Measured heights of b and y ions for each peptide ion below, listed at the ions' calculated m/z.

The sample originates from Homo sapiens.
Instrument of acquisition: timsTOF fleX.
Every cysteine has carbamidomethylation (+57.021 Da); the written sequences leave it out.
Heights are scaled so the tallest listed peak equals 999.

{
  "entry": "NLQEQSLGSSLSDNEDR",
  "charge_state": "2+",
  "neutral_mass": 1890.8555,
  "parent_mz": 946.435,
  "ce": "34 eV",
  "mz": [1022.438, 1079.460, 613.294, 700.326, 813.410, 356.193, 1157.580, 485.235, 419.188, 735.290, 870.432, 648.258, 957.464, 1192.544, 935.406, 848.374, 1279.576],
  "i": [999, 938, 926, 926, 865, 792, 779, 695, 682, 670, 670, 634, 585, 524, 487, 329, 219],
  "annotation": ["y9+", "y10+", "b5+", "b6+", "b7+", "b3+", "b11+", "b4+", "y3+", "y6+", "b8+", "y5+", "b9+", "y11+", "y8+", "y7+", "y12+"]
}

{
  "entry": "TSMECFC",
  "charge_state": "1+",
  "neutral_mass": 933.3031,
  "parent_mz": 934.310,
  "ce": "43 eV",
  "mz": [486.148, 609.201, 746.231, 449.170, 326.117, 615.190, 756.269, 320.127],
  "i": [999, 543, 511, 440, 409, 354, 346, 189],
  "annotation": ["y3+", "b5+", "y5+", "b4+", "y2+", "y4+", "b6+", "b3+"]
}

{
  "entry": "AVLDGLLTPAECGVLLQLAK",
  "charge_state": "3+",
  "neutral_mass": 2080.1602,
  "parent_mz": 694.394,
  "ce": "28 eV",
  "mz": [685.461, 1201.661, 649.860, 756.926, 501.294, 572.377, 783.461, 1297.646, 700.384, 951.551, 784.529, 682.413, 841.551, 569.329, 459.293, 1001.581, 956.035],
  "i": [999, 751, 720, 674, 666, 581, 558, 534, 503, 449, 364, 325, 279, 248, 232, 170, 163],
  "annotation": ["y6+", "y11+", "y12++", "y14++", "y9++", "y5+", "b8+", "b13+", "y13++", "b10+", "y7+", "b7+", "y8+", "b6+", "y4+", "y9+", "y18++"]
}

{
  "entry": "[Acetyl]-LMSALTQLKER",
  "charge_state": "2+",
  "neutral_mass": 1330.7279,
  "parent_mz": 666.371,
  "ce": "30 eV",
  "mz": [774.447, 673.399, 887.531, 445.212, 659.343, 558.296, 1045.600, 1028.581],
  "i": [999, 844, 651, 550, 434, 426, 380, 271],
  "annotation": ["y6+", "y5+", "y7+", "b4+", "b6+", "b5+", "y9+", "b9+"]
}

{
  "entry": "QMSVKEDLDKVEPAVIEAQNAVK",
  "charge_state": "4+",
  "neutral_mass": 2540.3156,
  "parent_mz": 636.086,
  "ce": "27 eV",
  "mz": [436.745, 891.969, 785.893, 630.357, 637.326, 872.484, 701.848, 703.344, 570.325, 759.400, 1139.642, 559.320, 835.427, 1402.688, 1042.589, 1046.482, 1174.577],
  "i": [999, 489, 484, 416, 406, 406, 401, 349, 338, 297, 286, 276, 276, 239, 229, 182, 182],
  "annotation": ["y8++", "b16++", "b14++", "y6+", "b11++", "y8+", "b12++", "b6+", "y11++", "y7+", "y11+", "y5+", "b15++", "b12+", "y10+", "b9+", "b10+"]
}

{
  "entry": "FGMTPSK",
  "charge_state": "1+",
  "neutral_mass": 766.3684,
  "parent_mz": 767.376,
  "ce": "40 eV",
  "mz": [331.198, 437.185, 621.270, 336.138, 432.245, 620.307],
  "i": [999, 571, 291, 268, 256, 83],
  "annotation": ["y3+", "b4+", "b6+", "b3+", "y4+", "y6+"]
}

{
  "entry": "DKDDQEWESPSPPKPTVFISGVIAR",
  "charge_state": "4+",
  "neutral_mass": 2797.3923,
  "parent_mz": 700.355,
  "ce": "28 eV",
  "mz": [741.446, 1046.406, 833.488, 731.284, 968.950, 784.962, 458.309, 359.240, 692.919, 1133.438, 602.362, 917.364, 1317.523, 515.330, 715.446],
  "i": [999, 824, 749, 674, 674, 666, 658, 616, 558, 366, 350, 241, 208, 183, 83],
  "annotation": ["y14++", "b8+", "y16++", "b6+", "b17++", "y15++", "y4+", "y3+", "y13++", "b9+", "y6+", "b7+", "b11+", "y5+", "y7+"]
}

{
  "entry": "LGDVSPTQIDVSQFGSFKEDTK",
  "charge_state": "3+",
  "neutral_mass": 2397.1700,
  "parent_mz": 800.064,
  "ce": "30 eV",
  "mz": [963.976, 800.896, 1007.492, 472.240, 864.926, 1076.016, 767.393, 854.425, 385.208, 1057.026, 798.399, 1186.574, 744.354],
  "i": [999, 752, 688, 594, 417, 382, 376, 353, 341, 341, 311, 135, 129],
  "annotation": ["y17++", "y14++", "y18++", "b5+", "y15++", "b20++", "y6+", "y7+", "b4+", "y19++", "b8+", "y10+", "y13++"]
}

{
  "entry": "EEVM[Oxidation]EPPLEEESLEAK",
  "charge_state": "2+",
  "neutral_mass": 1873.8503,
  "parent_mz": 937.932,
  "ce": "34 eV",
  "mz": [358.161, 634.239, 505.196, 547.309, 1241.626, 934.436, 1528.672, 1144.573],
  "i": [999, 779, 716, 653, 637, 488, 401, 189],
  "annotation": ["b3+", "b5+", "b4+", "y5+", "y11+", "y8+", "b13+", "y10+"]
}